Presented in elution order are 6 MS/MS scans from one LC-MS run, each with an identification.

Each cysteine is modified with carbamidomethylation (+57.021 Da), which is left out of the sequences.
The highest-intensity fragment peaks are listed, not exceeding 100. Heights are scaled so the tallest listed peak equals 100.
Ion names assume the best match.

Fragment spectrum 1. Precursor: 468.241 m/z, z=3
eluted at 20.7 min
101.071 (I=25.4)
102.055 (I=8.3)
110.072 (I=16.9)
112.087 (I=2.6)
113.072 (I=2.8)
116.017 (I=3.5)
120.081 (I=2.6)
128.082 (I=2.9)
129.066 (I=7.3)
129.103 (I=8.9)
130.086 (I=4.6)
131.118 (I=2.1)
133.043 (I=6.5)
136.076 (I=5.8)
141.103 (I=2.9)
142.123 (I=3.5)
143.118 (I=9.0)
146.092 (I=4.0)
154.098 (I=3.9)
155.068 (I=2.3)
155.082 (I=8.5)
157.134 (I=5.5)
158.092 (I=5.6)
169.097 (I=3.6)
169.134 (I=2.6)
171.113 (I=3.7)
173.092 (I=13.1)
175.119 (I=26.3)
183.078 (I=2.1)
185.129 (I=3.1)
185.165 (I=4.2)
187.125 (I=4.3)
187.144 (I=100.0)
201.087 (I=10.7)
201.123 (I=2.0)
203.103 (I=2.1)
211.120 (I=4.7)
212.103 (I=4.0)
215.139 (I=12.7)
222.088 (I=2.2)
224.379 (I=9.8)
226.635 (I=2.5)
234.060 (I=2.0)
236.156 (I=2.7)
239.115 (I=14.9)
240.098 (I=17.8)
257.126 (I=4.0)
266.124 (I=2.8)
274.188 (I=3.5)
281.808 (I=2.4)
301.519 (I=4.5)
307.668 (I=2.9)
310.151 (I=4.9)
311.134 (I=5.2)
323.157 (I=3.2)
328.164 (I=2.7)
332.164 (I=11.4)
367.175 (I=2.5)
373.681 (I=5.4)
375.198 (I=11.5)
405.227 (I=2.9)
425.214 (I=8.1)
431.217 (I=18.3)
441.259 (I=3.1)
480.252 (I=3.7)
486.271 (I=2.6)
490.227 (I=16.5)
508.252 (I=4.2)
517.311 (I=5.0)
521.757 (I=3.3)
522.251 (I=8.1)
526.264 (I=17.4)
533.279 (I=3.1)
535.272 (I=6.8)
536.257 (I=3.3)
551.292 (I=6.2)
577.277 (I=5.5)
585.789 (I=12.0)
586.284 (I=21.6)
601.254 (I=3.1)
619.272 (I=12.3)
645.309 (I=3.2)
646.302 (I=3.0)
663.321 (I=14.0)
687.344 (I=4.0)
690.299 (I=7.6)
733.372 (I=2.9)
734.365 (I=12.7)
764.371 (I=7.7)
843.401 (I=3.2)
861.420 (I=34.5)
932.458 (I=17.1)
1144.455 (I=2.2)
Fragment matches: 175.12 = y1 +R, 425.21 = y3 +SY, 526.26 = y4 +T, 663.32 = y5 +H, 332.16 = y5^2, 764.37 = y6 +T, 861.42 = y7 +P, 431.22 = y7^2, 932.46 = y8 +A, 215.14 = b2 +TL, 158.09 = y1-17, 508.25 = y4-18, 645.31 = y5-18, 323.16 = y5-18^2, 373.68 = y6-18^2, 521.76 = y9-18^2, 522.25 = y9-17^2, 585.79 = y10-18^2, 586.28 = y10-17^2, 187.14 = a2, 141.10 = int. AP-28, 169.10 = int. AP, 211.12 = int. TH-28, 239.12 = int. TH, 257.13 = int. QQ, 328.16 = int. QQA, 101.07 = immonium Q, 110.07 = immonium H, 112.09 = immonium R-17, 136.08 = immonium Y
Possible identities: {"TLQQAPTHTSYR": "high, 99%"}
Mods: none | Chemical formula: C60H95N19O20
Probably co-isolated: AGHTLACAEDAER (3+, m/z 467.55): 129.07 = b2, 266.12 = b3, 367.18 = b4, 375.20 = y3, 490.23 = y4, 551.29 = b6, 619.27 = y5

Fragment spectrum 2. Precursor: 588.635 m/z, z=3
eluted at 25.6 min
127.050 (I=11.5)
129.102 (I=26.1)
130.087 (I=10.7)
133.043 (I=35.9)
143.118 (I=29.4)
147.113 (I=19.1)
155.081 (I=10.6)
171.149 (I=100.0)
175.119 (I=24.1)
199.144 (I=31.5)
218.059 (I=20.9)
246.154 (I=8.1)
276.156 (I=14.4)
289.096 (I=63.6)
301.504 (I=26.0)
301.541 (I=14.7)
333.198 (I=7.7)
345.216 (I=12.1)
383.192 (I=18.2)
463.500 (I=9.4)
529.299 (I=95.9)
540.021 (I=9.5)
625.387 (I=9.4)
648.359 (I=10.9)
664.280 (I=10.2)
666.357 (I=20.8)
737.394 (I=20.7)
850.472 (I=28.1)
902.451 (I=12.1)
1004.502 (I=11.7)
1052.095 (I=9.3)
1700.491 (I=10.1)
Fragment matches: 147.11 = y1 +K, 276.16 = y2 +E, 529.30 = y5 +PGV, 666.36 = y6 +H, 737.39 = y7 +A, 850.47 = y8 +L, 199.14 = b2 +VV, 129.10 = y1-18, 130.09 = y1-17, 171.15 = a2, 155.08 = int. PG, 218.06 = int. CG, 289.10 = int. CGA, 383.19 = int. PGVE, 133.04 = immonium C(cam)
Possible identities: {"VVCGAANNQLAHPGVEK": "fairly high, 90%"}
Mods: only the fixed ones | Chemical formula: C74H122N24O24S

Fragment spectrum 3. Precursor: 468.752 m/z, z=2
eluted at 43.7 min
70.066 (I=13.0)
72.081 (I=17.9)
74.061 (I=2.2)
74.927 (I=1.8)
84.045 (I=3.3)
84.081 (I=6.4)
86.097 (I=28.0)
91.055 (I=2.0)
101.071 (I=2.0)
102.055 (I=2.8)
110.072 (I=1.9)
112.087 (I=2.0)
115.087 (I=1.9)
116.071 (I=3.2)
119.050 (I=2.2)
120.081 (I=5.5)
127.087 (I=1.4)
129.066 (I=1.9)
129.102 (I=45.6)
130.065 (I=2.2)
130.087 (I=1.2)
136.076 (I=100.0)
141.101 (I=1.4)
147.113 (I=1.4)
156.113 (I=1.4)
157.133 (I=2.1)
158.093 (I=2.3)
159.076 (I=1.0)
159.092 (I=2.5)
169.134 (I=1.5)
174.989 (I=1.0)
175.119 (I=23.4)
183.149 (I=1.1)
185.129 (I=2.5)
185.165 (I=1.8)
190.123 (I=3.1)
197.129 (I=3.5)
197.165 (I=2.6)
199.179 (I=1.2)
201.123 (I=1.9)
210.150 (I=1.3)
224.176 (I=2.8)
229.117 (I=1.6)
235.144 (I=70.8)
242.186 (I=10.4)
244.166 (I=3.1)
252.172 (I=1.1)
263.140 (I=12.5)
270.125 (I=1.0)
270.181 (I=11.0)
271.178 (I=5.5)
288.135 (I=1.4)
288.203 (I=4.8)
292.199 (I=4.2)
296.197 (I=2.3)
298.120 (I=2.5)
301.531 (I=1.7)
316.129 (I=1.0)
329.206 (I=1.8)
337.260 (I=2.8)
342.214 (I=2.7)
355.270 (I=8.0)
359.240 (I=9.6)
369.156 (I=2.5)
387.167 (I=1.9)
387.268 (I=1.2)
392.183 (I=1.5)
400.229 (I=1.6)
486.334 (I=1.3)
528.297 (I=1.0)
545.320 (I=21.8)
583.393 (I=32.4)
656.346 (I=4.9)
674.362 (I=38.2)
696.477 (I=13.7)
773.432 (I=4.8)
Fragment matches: 175.12 = y1 +R, 288.20 = y2 +L, 359.24 = y3 +A, 545.32 = y4 +W, 674.36 = y5 +E, 773.43 = y6 +V, 263.14 = b2 +YV, 392.18 = b3 +E, 158.09 = y1-17, 271.18 = y2-17, 342.21 = y3-17, 528.30 = y4-17, 656.35 = y5-18, 235.14 = a2, 157.13 = int. AL-28, 185.13 = int. AL, 201.12 = int. VE-28, 229.12 = int. VE, 288.14 = int. EW-28, 298.12 = int. EW-18, 316.13 = int. EW, 369.16 = int. EWA-18, 387.17 = int. EWA, 72.08 = immonium V, 84.05 = immonium E-18, 86.10 = immonium L/I, 102.06 = immonium E, 112.09 = immonium R-17, 136.08 = immonium Y, 159.09 = immonium W
Possible identities: {"YVEWALR": "high, 99%"}
Mods: none | Chemical formula: C45H65N11O11 | Protein match: O-methyltransferase (OGH68_10310, A0ABY6I4E5)

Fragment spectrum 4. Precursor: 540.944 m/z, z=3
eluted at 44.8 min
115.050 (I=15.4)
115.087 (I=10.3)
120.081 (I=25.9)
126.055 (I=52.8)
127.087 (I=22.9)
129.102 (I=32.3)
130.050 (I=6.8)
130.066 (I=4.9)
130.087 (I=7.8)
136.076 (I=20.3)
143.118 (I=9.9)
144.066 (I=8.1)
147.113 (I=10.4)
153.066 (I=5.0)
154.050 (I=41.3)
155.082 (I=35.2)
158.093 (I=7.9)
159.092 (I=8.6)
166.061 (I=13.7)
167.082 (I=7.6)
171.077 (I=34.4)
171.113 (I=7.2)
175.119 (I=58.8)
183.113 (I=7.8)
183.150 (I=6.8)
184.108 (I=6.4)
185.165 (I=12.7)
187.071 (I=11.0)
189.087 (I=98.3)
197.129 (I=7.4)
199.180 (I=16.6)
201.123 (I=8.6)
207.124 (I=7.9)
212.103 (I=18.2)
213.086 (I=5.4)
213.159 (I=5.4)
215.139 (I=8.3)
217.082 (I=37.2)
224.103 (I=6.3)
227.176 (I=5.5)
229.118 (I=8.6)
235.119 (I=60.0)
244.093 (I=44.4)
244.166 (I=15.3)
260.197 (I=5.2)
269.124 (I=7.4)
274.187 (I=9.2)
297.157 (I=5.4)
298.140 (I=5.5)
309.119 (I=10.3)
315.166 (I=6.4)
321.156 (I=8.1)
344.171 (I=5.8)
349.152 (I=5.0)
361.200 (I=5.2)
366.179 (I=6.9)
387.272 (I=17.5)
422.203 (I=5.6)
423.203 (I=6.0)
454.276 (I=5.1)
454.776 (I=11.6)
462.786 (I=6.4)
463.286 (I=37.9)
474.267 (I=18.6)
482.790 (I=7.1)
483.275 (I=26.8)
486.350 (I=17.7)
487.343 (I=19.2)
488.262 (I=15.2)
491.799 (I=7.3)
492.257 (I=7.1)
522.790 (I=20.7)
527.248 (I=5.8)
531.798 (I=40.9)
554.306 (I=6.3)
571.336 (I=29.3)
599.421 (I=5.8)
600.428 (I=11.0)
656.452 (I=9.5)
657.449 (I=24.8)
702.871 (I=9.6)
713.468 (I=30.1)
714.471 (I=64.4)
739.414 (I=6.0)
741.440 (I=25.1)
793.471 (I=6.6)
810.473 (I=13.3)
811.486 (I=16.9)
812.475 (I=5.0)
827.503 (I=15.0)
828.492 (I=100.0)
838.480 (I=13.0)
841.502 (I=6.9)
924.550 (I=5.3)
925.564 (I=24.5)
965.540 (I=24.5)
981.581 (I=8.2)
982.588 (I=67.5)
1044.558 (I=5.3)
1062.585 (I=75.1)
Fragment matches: 175.12 = y1 +R, 361.20 = y2 +W, 571.34 = y4 +PL, 741.44 = y6 +GL, 965.54 = y8 +HS, 483.28 = y8^2, 1062.59 = y9 +P, 531.80 = y9^2, 702.87 = y13^2, 217.08 = b2 +SE, 158.09 = y1-17, 344.17 = y2-17, 554.31 = y4-17, 810.47 = y7-18, 474.27 = y8-18^2, 522.79 = y9-18^2, 189.09 = a2, 244.09 = int. EGG, 492.26 = int. PHSGL, 159.09 = immonium W
Possible identities: {"SEGGEVPHSGLPLWR": "high, 99%"}
Mods: none | Chemical formula: C72H109N21O22

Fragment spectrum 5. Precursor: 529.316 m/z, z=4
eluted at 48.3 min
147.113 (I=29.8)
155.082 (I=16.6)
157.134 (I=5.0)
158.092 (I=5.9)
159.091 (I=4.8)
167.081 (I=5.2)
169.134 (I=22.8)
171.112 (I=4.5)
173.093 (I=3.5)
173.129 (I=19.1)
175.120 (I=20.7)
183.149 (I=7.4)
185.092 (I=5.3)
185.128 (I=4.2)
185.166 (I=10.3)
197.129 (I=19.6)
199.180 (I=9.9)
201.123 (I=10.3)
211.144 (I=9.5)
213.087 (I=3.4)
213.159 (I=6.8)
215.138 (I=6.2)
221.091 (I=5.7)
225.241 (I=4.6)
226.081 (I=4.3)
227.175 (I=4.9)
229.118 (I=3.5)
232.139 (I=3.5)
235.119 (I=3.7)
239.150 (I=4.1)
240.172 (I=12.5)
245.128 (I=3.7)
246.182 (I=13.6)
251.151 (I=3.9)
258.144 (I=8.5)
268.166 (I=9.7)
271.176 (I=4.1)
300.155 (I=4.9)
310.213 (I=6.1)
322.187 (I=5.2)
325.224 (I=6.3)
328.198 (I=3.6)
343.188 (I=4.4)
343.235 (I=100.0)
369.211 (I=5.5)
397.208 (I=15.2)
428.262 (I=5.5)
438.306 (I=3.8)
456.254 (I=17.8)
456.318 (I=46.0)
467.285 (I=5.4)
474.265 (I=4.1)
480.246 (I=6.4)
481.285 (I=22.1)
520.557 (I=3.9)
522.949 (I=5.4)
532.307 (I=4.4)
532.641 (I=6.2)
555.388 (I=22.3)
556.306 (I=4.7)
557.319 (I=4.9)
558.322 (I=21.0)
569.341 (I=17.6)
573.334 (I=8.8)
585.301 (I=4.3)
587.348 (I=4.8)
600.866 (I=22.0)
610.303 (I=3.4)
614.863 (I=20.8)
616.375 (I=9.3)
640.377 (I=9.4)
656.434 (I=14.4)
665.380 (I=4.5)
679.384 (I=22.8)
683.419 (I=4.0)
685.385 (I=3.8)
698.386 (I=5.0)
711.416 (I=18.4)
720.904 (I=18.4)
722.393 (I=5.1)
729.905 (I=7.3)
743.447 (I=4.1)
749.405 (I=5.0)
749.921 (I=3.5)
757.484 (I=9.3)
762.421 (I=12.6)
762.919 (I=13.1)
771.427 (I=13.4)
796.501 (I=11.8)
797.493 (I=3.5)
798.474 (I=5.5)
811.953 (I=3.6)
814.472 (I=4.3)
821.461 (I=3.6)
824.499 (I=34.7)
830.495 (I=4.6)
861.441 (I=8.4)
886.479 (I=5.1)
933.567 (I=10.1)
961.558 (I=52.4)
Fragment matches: 147.11 = y1 +K, 246.18 = y2 +V, 343.24 = y3 +P, 456.32 = y4 +L, 555.39 = y5 +V, 656.43 = y6 +T, 757.48 = y7 +T, 456.25 = b4, 569.34 = b5 +L, 640.38 = b6 +A, 711.42 = b7 +A, 824.50 = b8 +L, 961.56 = b9 +H, 481.29 = b9^2, 558.32 = b11^2 +PG, 614.86 = b12^2 +I, 679.38 = b13^2 +E, 729.91 = b14^2 +T, 325.22 = y3-18, 438.31 = y4-18, 239.15 = b2-17, 720.90 = b14-18^2, 771.43 = b15-18^2, 428.26 = a4, 683.42 = a7, 796.50 = a8, 933.57 = a9, 155.08 = int. PG, 157.13 = int. LA-28, 169.13 = int. PV-28, 171.11 = int. GI, 173.13 = int. TV-28, 183.15 = int. LP-28, 185.13 = int. LA, 185.17 = int. VL-28, 197.13 = int. PV, 201.12 = int. TV, 211.14 = int. LP, 213.16 = int. VL, 235.12 = int. HP, 251.15 = int. LH, 268.17 = int. PGI, 300.16 = int. GIE, 310.21 = int. VLP, 322.19 = int. ALH, 397.21 = int. PGIE
Possible identities: {"VRAELAALHPGIETTVLPVK": "high, 99%"}
Mods: none | Chemical formula: C96H164N26O27

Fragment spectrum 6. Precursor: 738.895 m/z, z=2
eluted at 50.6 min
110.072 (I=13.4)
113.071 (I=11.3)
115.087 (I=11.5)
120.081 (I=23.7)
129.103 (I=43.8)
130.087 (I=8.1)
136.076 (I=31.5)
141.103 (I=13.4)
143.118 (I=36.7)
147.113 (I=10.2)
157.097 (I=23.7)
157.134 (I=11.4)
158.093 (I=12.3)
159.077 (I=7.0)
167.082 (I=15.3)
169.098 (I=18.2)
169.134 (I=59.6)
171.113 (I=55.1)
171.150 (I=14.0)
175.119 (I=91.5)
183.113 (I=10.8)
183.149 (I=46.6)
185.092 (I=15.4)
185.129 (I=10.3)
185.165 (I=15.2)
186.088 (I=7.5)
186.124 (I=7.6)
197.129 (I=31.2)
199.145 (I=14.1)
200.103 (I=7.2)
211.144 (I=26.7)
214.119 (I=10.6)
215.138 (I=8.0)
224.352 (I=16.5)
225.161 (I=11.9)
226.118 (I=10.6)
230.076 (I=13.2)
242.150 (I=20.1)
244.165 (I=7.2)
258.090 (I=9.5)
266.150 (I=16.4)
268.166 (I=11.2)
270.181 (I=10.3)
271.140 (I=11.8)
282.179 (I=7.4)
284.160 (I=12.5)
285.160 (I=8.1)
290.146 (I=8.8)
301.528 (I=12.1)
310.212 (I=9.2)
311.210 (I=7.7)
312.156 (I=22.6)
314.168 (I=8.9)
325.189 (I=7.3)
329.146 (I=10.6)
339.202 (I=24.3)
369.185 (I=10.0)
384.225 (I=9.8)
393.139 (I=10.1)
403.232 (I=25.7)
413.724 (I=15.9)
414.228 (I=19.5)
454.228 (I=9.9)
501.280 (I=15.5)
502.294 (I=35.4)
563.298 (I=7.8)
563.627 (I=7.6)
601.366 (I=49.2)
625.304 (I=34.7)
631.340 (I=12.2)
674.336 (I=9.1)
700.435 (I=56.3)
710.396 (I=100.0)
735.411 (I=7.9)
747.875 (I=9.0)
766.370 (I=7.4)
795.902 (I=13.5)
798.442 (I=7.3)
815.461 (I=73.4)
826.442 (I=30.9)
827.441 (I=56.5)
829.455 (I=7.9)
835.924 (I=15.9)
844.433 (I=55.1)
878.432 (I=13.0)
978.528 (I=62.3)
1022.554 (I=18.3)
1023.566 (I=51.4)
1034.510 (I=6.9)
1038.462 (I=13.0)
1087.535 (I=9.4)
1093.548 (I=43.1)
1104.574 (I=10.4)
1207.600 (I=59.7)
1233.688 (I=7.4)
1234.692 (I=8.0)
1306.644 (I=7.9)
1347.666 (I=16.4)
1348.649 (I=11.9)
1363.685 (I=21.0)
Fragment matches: 175.12 = y1 +R, 290.15 = y2 +D, 403.23 = y3 +L, 502.29 = y4 +V, 601.37 = y5 +V, 700.44 = y6 +V, 815.46 = y7 +D, 978.53 = y8 +Y, 1093.55 = y9 +D, 1207.60 = y10 +N, 1363.69 = y12 +GV, 171.11 = b2 +IG, 270.18 = b3 +V, 384.23 = b4 +N, 158.09 = y1-17, 798.44 = y7-17, 143.12 = a2, 271.14 = int. GVN, 329.15 = int. VND, 393.14 = int. NDY, 136.08 = immonium Y
Possible identities: {"IGVNDYDVVVLDR": "fairly high, 90%"}
Mods: none | Chemical formula: C65H105N17O22 | Protein match: Response regulator transcription factor (OGH68_27980, A0ABY6IFG8)
Probably co-isolated: GLAPLPVPVEPATGR (2+, m/z 737.43): 242.15 = b3, 339.20 = b4, 501.28 = y5, 826.44 = y8

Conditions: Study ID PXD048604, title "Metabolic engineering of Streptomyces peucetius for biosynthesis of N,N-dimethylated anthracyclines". The sample was prepared from Streptomyces peucetius subsp. caesius. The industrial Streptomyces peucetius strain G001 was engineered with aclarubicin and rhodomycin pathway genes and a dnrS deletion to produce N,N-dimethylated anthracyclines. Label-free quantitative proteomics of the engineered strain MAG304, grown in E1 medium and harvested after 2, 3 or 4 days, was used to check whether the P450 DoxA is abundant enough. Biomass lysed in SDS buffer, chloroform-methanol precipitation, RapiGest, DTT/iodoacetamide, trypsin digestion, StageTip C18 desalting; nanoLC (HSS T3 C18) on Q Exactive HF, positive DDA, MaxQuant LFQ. Enzyme used for proteolysis: trypsin. Data were collected with HCD fragmentation on Q Exactive HF.